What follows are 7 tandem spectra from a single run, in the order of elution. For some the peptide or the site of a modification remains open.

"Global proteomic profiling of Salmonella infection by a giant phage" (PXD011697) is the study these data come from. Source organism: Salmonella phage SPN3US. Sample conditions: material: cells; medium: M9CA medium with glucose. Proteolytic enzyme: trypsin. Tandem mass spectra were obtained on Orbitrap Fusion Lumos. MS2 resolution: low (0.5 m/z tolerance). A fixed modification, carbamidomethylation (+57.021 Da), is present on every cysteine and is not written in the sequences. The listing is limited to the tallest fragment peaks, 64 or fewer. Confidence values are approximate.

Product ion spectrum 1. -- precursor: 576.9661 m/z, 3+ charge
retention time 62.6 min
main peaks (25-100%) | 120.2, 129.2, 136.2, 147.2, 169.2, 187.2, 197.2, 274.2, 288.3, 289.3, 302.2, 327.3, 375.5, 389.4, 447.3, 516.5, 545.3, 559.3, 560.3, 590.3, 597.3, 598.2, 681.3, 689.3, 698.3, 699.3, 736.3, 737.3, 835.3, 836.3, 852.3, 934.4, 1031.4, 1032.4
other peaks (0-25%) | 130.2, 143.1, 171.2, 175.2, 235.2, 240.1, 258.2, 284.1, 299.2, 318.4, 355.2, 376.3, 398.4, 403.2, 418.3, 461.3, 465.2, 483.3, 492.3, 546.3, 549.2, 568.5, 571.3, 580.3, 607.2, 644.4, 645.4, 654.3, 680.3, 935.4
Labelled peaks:
147.2: y1
258.2: y2-H2O
299.2: b6++
389.4: y3 or b8-H2O++
398.4: b8++
418.3: y6++
465.2: b5-H2O
483.3: b5
516.5: y8++
580.3: b6-NH3
597.3: b6
607.2: y4
680.3: b7-H2O
681.3: y11++
698.3: b7
699.3: b7 M+1
736.3: y5
737.3: y5 M+1
835.3: y6
836.3: y6 M+1
934.4: y7
1031.4: y8
Assignment: KPAADNTPVVEW[+31.9898]LEK
Est. probability: 0.90
PTMs: dioxidation on W12; Precursor mass error: +2.0 ppm; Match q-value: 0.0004; Protein match: Uncharacterized protein (SPN3US_0060, G5DEF3); Protein positions: 139-153; Residues the ladder does not order: K1-A4, W12-E14

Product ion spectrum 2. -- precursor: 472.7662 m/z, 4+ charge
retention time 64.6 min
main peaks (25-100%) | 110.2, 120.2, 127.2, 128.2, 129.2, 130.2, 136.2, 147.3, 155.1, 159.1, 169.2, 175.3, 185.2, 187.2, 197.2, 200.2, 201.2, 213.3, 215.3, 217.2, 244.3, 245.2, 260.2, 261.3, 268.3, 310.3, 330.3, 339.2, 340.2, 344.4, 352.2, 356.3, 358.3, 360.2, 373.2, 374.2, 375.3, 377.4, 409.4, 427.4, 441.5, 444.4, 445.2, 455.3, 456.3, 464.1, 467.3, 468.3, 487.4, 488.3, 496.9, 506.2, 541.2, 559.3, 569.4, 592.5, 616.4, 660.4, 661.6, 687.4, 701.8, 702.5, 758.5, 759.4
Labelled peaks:
110.2: imm H
136.2: imm Y
147.3: y1
169.2: a2
187.2: y3++
197.2: b2
260.2: y2
268.3: b3
339.2: b4
356.3: y3-NH3
373.2: y3
377.4: y7++
467.3: b5
487.4: y9++
559.3: y5
616.4: y6
702.5: y13-H2O++
758.5: b15++
Assignment: [+26.0157]-LGAAQVHLVYGHGGELLK
Est. probability: 0.90
PTMs: an acetaldehyde adduct on the N-terminus; Precursor mass error: -0.5 ppm; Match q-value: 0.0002; Residues the ladder does not order: L1-G2, V6-V9, Y10-G11, G14-E15

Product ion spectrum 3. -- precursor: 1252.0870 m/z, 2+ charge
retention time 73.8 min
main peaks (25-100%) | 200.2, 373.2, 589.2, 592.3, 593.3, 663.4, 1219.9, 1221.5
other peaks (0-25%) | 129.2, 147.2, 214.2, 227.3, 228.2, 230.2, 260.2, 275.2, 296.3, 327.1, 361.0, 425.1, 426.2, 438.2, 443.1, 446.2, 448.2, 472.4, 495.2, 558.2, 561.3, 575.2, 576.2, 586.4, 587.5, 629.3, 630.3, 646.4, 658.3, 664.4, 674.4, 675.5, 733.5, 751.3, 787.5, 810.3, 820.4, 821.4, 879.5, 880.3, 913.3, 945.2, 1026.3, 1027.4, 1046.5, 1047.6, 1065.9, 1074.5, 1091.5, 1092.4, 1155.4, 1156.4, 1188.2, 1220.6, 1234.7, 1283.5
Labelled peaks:
147.2: y1
230.2: b2
275.2: y2
425.1: b4-H2O
426.2: b4-NH3
438.2: y3
443.1: b4
495.2: y4
589.2: b5-NH3
592.3: y5
593.3: y5 M+1
646.4: y6-NH3
663.4: y6
664.4: y6 M+1
810.3: y7
1220.6: y11
Assignment: QTVNYSFNVDNPPSEFAPGYQK via the M+1 peak
Est. probability: 0.90
PTMs: none; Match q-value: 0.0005; Protein match: Uncharacterized protein (SPN3US_0170, G5DER3); Protein positions: 323-344; Residues the ladder does not order: Q1-T2, V3-N4, Y5-N11, P12-E15

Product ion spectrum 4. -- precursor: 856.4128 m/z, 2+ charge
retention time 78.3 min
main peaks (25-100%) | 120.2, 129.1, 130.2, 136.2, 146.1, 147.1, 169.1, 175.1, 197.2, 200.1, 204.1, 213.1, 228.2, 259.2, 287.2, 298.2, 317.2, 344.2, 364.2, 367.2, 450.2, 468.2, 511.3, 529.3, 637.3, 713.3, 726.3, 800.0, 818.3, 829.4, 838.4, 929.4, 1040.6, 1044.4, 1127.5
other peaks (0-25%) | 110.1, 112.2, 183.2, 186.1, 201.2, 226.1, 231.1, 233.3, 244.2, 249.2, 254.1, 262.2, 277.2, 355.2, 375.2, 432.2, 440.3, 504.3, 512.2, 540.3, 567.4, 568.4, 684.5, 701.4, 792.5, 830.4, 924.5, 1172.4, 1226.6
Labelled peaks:
112.2: a1
120.2: imm F
129.1: y1-H2O
136.2: imm Y
147.1: y1
186.1: y2-H2O
204.1: y2
259.2: a2
287.2: b2
344.2: b3
364.2: y3
540.3: b5
637.3: y5
713.3: y12++
929.4: y7
1044.4: y8
1172.4: y9
Assignment: [+26.0157]-IFGPVKDYECLCGK
Est. probability: 0.70

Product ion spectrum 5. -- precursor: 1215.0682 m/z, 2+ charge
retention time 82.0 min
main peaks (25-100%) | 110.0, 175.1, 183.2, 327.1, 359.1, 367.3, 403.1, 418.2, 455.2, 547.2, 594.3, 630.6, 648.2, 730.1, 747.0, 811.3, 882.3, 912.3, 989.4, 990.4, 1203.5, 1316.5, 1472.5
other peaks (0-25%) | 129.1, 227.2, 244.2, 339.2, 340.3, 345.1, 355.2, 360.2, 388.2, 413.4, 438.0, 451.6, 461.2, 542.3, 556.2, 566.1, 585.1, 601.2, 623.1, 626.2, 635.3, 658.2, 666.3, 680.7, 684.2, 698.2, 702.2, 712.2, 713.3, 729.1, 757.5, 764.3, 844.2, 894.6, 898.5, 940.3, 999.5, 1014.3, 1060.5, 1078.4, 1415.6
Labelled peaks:
175.1: y1
403.1: b3
418.2: y3
547.2: y4
648.2: y5
729.1: b6-H2O
730.1: b6-NH3
747.0: b6
811.3: y6
844.2: b7
912.3: y7
940.3: b8-NH3
1014.3: b9
1203.5: y10
1316.5: y11
1415.6: y12
1472.5: y13
Assignment: YE[-18.0106]QDDNPLGVIGSFTYTEKDR
Est. probability: 0.40
Other possibilities: YEQD[-18.0106]DNPLGVIGSFTYTEKDR, probability 0.25; YEQDD[-18.0106]NPLGVIGSFTYTEKDR, probability 0.25
Positional isomers that this scan does not fully resolve.

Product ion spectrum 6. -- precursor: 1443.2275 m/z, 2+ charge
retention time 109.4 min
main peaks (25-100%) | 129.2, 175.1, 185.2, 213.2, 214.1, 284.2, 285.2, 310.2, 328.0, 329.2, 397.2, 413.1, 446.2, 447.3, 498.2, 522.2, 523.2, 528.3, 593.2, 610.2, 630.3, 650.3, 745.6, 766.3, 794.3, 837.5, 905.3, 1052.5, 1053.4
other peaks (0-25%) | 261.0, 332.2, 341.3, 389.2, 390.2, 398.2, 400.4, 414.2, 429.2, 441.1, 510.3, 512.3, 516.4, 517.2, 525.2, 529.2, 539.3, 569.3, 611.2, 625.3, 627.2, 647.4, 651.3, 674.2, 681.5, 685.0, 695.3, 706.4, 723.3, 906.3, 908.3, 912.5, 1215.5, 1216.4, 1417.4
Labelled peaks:
214.1: b2
310.2: y2
328.0: b3
441.1: b4
498.2: b5
522.2: y4
610.2: b6-NH3
627.2: b6
650.3: y5
723.3: b7-NH3
912.5: y7
Assignment: VNNIGEIAAAGADMFVAGSAIFDKPDYK via the M+1 peak
Est. probability: 0.90
PTMs: none; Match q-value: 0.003; Residues the ladder does not order: V1-N2, I7-I21, F22-D23, P25-D26, Y27-K28

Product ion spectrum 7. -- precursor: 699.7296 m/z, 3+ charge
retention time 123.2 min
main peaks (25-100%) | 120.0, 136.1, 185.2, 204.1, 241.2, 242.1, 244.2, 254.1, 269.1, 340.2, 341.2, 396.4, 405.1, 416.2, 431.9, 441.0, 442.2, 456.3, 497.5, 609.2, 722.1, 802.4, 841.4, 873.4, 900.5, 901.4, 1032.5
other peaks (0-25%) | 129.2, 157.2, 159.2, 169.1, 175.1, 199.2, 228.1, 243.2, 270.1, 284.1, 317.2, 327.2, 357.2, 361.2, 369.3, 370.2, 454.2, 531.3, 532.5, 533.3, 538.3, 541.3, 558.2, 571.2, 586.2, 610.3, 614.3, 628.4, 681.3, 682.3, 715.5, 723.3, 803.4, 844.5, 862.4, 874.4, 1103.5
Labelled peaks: no assignments
Assignment: not identified